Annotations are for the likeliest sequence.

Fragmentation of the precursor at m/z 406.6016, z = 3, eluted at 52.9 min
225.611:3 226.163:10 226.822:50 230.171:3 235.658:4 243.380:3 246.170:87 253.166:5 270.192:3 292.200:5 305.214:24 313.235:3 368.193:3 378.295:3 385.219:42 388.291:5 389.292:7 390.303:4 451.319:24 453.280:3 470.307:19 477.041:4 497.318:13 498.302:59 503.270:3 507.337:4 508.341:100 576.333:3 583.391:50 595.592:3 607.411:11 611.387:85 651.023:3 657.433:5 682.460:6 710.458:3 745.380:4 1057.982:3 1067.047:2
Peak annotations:
- y1++, 226.16
- b2-NH3, 253.17
- b2, 270.19
- cleaved tag, 305.21
- b3-NH3, 368.19
- b3, 385.22
- y1, 451.32
- a4, 470.31
- b4, 498.30
- y2, 508.34
- a5, 583.39
- y3, 607.41
- b5, 611.39
- a6, 682.46
- b6, 710.46
First choice: LRDILVGK(+304.21) [0.99]
Calculated mass: 1216.7828 Da
Share of listed intensity explained: 66%
Cleavages seen: 6 of 7
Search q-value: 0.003
Protein: DNA-directed RNA polymerase subunit beta (rpoB, Q6MJ09)
Residues: 997-1004
Protein's organism: Bdellovibrio bacteriovorus
Residues whose order the peaks leave open: L1-R2

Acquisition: enzyme=trypsin. Mass spectrometer used: Orbitrap Fusion Lumos.